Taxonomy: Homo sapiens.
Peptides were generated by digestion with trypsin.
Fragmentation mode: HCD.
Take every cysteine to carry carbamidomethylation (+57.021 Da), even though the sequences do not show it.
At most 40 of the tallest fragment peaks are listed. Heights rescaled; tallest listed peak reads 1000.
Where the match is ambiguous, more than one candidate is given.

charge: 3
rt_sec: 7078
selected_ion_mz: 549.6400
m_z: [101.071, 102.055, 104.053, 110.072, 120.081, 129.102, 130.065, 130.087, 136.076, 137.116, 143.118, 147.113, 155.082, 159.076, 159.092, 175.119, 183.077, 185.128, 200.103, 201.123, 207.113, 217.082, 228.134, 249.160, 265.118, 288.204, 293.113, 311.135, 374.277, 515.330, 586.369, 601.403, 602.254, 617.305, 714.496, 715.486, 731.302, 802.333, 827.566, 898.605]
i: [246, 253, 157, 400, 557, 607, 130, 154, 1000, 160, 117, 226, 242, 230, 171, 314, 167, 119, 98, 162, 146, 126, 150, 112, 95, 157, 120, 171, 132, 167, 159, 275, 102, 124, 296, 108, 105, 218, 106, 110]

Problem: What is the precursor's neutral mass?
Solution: 1645.898 Da, i.e. (m/z − 1.00728) × 3.

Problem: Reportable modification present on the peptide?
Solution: No reportable modification.

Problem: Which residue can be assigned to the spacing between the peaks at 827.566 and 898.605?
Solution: The gap amounts to 71.039; the matching residue is alanine (A) at residue mass 71.037.

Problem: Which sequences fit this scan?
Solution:
#1 QAQEYEALLNIKVK 0.99

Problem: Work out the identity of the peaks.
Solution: y1 = 147.113 | y3 = 374.277 | y5 = 601.403 | y7 = 827.566 | y8 = 898.605 | b2 = 200.103 | y1-H2O = 129.102 | y1-NH3 = 130.087 | b2-NH3 = 183.077 | b3-NH3 = 311.135 | b5-H2O = 602.254 | b6-H2O = 731.302 | b7-H2O = 802.333 | a1 = 101.071 | internal AL = 185.128 | internal LN = 228.134 | internal EY-CO = 265.118 | internal EY = 293.113 | imm E = 102.055 | imm Y = 136.076